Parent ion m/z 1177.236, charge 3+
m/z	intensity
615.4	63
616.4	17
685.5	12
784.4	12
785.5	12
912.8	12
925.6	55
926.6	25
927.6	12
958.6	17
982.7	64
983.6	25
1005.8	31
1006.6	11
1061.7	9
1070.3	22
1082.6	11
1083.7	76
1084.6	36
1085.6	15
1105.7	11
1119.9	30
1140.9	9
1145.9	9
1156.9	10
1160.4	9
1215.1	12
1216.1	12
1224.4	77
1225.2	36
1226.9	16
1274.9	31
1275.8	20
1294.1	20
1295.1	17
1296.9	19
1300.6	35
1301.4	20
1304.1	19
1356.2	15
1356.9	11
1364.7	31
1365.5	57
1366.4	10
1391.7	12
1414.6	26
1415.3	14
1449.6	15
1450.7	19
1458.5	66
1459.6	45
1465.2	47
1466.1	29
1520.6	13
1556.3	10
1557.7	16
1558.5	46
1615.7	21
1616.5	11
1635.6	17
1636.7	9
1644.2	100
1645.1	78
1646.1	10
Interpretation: [+57.0215]-SVGDGETVEFDVVEGEKGAEAANVTGPGGVPVQGSK 20%; else SVGD[+57.0215]GETVEFDVVEGEKGAEAANVTGPGGVPVQGSK 20%; else SVGDGE[+57.0215]TVEFDVVEGEKGAEAANVTGPGGVPVQGSK 15%
The site of the modification is ambiguous.
Measured neutral mass: 3528.686 Da
Interpreted peaks (best match):
* 1644.2 = y34²⁺
* 1224.4 = b24²⁺
* 1083.7 = y12
* 1458.5 = b30²⁺
* 982.7 = y11
* 615.4 = y6
* 925.6 = y10
* 1465.2 = y30²⁺
* 1084.6 = y12 13C
* 1300.6 = y27²⁺
* 1364.7 = y28²⁺
* 1274.9 = b25²⁺
* 1005.8 = y22²⁺
* 1119.9 = y24²⁺
* 1414.6 = y29²⁺
* 983.6 = y11 13C
* 926.6 = y10 13C
* 1070.3 = y23²⁺
* 1615.7 = y33²⁺
* 1296.9 = y14
* 616.4 = y6 13C
* 1226.9 = y26²⁺
* 784.4 = b8-H2O or y17²⁺
* 1391.7 = b13
* 912.8 = y20²⁺
* 1556.3 = b32²⁺

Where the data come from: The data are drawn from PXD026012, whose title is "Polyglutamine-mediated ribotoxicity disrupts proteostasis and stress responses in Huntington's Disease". The study covers Homo sapiens and Mus musculus. Sample conditions: method: CID, ion trap MS/MS peak list (MaxQuant). The proteins were cleaved with trypsin. The fragment scans are low resolution (about ±0.5 m/z).